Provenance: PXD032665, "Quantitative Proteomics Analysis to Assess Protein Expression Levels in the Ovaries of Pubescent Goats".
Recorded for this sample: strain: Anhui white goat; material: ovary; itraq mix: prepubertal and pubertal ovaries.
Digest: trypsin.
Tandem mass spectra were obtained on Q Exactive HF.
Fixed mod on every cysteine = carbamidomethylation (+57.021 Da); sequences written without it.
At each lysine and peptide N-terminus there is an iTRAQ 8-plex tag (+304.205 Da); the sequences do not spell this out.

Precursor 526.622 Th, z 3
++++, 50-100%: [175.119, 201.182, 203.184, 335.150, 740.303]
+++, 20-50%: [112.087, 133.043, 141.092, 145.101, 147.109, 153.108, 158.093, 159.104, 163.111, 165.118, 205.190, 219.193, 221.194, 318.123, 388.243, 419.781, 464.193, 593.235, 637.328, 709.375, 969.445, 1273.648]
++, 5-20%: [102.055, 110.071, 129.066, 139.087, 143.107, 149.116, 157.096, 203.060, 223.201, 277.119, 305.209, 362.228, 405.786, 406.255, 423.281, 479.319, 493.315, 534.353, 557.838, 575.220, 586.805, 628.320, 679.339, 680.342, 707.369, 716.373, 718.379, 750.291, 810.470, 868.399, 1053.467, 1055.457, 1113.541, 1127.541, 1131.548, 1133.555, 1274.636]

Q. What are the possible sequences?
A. TKFEECR (confidence 0.99)

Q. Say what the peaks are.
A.
m/z 335.150: y2
m/z 175.119: y1
m/z 740.303: y5
m/z 464.193: y3
m/z 419.781: b2++
m/z 112.087: imm(R-NH3)
m/z 318.123: y2-NH3
m/z 593.235: y4
m/z 158.093: y1-NH3
m/z 133.043: imm(C(cam))
m/z 102.055: imm(E)
m/z 406.255: b1
m/z 493.315: b3++
m/z 557.838: b4++
m/z 575.220: y4-H2O
m/z 586.805: y6++

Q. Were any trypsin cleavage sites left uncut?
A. Missed cleavages: 1; C-terminal to K2.

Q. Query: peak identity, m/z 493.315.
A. m/z 493.315 is identified as b3++, representing the first 3 residues (TKF), charge 2+.

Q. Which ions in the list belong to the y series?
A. y1, y2, y3, y4, y5 and y6.

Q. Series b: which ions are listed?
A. b1, b2, b3 and b4.